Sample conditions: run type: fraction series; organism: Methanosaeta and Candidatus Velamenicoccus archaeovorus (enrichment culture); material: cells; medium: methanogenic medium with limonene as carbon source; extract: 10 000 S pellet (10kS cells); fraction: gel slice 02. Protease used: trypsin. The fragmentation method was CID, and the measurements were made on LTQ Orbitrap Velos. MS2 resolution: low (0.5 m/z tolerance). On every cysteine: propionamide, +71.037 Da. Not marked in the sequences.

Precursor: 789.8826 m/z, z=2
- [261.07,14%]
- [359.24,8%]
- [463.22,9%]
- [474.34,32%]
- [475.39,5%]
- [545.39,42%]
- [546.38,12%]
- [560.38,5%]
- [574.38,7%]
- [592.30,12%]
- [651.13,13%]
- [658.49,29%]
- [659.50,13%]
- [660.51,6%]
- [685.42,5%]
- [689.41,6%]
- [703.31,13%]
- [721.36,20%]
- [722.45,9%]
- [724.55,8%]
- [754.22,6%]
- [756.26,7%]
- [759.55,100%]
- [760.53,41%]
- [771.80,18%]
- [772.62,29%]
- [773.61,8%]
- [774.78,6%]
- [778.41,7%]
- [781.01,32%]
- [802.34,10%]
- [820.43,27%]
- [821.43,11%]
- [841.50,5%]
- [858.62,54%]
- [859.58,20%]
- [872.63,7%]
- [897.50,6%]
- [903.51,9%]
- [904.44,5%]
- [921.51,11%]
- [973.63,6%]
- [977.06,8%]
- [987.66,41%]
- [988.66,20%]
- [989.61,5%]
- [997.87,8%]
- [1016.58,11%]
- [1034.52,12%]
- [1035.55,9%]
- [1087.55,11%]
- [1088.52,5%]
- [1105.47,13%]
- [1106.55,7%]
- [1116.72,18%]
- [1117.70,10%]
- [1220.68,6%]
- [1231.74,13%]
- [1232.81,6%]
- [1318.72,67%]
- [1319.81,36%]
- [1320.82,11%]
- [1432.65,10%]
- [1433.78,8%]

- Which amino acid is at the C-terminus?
  Lysine [K].

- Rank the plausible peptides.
  #1 MESDEEVTLADLVK (prob. 99%)

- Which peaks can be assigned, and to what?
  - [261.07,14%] b2+
- [359.24,8%] y3+
- [463.22,9%] b4+
- [474.34,32%] y4+
- [475.39,5%] y4+ 13C
- [545.39,42%] y5+
- [546.38,12%] y5+ 13C
- [560.38,5%] n/a
- [574.38,7%] b5-H2O+
- [592.30,12%] b5+
- [651.13,13%] y12-H2O++
- [658.49,29%] y6+
- [659.50,13%] y6+ 13C
- [660.51,6%] n/a
- [685.42,5%] n/a
- [689.41,6%] n/a
- [703.31,13%] b6-H2O+
- [721.36,20%] b6+
- [722.45,9%] b6+ 13C
- [724.55,8%] y13++
- [754.22,6%] n/a
- [756.26,7%] n/a
- [759.55,100%] y7+
- [760.53,41%] y7+ 13C
- [771.80,18%] n/a
- [772.62,29%] n/a
- [773.61,8%] n/a
- [774.78,6%] n/a
- [778.41,7%] n/a
- [781.01,32%] parent-H2O++
- [802.34,10%] b7-H2O+
- [820.43,27%] b7+
- [821.43,11%] b7+ 13C
- [841.50,5%] y8-NH3+
- [858.62,54%] y8+
- [859.58,20%] y8+ 13C
- [872.63,7%] n/a
- [897.50,6%] n/a
- [903.51,9%] b8-H2O+
- [904.44,5%] n/a
- [921.51,11%] b8+
- [973.63,6%] n/a
- [977.06,8%] n/a
- [987.66,41%] y9+
- [988.66,20%] y9+ 13C
- [989.61,5%] n/a
- [997.87,8%] n/a
- [1016.58,11%] b9-H2O+
- [1034.52,12%] b9+
- [1035.55,9%] b9+ 13C
- [1087.55,11%] b10-H2O+
- [1088.52,5%] b10-H2O+ 13C
- [1105.47,13%] b10+
- [1106.55,7%] b10+ 13C
- [1116.72,18%] y10+
- [1117.70,10%] y10+ 13C
- [1220.68,6%] b11+
- [1231.74,13%] y11+
- [1232.81,6%] y11+ 13C
- [1318.72,67%] y12+
- [1319.81,36%] y12+ 13C
- [1320.82,11%] n/a
- [1432.65,10%] b13+
- [1433.78,8%] b13+ 13C

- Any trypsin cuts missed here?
  None.

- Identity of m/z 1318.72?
  Peak at m/z 1318.72, assigned y12+: the last 12 residues (SDEEVTLADLVK), charge 1+.

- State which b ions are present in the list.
  b2, b4, b5, b6, b7, b8, b9, b10, b11 and b13.

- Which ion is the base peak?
  That peak, m/z 759.55, is y7+: the last 7 residues (TLADLVK), charge 1+.